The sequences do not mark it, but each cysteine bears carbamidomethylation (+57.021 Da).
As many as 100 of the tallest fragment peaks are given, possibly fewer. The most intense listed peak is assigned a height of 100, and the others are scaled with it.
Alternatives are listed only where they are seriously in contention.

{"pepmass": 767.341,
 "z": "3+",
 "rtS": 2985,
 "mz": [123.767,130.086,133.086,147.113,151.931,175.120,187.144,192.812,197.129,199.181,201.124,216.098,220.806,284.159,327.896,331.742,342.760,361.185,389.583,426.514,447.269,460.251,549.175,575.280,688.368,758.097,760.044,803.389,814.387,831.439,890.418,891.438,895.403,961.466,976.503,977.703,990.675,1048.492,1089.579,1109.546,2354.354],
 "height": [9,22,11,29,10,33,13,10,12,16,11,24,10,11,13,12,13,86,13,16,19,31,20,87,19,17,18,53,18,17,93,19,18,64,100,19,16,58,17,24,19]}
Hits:
#1 SQSSSLLDMGN(deam)MSASDLDVADR: tentative
#2 SQSSSLLDMGNMSASDLDVADR isolated at M+1: doubtful
Protein match: Exocyst complex component 1 (EXOC1, Q9NV70)
Neutral mass: 2299.001 Da
Peaks accounted for (first sequence): y1 (175.12); internal-SL (201.12); b2 (216.10); y3 (361.19); y4 (460.25); y5 (575.28); y6 (688.37); y7 (803.39); y8 (890.42); y9 (961.47); y10 (1048.49)

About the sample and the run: Species sampled: Homo sapiens. The proteins were cleaved with trypsin. The fragments were produced by HCD.